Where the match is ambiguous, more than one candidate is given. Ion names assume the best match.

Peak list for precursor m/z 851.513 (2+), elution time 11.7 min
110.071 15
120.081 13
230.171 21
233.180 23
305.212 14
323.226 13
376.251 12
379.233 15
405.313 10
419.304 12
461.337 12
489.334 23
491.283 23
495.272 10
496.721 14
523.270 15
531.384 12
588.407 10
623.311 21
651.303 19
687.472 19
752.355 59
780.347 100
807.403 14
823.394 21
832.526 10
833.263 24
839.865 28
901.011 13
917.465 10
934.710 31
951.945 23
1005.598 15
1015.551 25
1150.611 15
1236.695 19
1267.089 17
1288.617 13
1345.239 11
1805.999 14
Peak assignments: 1015.551 y6, 376.251 b1, 489.334 b2, 588.407 b3, 687.472 b4, 461.337 a2, 120.081 F immonium, 305.212 cleaved tag
What it could be:
#1 [TMTpro]-ALVVFGC[Carbamidomethyl]ISK[TMTpro] (prob. 0.90)
Modified residues: a TMTpro tag on the N-terminus, carbamidomethylation on C7 and a TMTpro tag on K10 | Chemical formula: C66[13C]14H134N14[15N]4O19S | Matched intensity: 16% | Bonds covered: 4 of 9 | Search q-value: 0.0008 | Source protein: Neurofibromin (NF1, P21359) | Protein positions: 2248-2257 | Precursor neutral mass: 1701.011 Da

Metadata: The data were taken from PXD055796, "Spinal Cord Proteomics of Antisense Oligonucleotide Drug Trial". Origin (species): Homo sapiens. Sample details: run type: fraction series; material: spinal cord tissue; extract: high-pH reversed-phase peptide fraction; fraction: 49. Proteins were subjected to digestion with trypsin. MS instrument: Orbitrap Astral | fragmentation: HCD.